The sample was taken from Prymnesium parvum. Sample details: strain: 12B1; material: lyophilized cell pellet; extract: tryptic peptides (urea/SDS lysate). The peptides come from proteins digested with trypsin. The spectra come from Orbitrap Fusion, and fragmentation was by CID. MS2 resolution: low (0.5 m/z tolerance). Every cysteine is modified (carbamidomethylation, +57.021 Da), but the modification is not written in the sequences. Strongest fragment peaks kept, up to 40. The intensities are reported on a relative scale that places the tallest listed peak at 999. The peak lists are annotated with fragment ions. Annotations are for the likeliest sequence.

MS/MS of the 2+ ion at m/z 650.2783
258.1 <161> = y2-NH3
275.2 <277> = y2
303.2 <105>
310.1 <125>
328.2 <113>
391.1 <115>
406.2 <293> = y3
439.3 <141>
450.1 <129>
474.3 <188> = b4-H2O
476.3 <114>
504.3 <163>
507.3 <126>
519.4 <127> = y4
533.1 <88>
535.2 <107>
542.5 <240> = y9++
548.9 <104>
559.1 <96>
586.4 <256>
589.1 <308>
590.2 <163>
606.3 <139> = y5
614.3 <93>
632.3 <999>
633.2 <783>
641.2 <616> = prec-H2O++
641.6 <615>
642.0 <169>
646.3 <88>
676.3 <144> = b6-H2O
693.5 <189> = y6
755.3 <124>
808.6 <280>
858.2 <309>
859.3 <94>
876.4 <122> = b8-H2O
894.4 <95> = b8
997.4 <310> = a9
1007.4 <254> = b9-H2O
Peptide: ESM[Oxidation]QDSSLMQK
Estimated confidence: 0.99
Modifications: oxidation on M3
Theoretical neutral mass: 1298.5483 Da
Precursor mass error: -4.8 ppm
Intensity explained: 35%
Cleavages seen: 6 of 10
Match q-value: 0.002
Source protein: Histidine kinase/HSP90-like ATPase domain-containing protein (AB1Y20_009262, A0AB34K0Z7)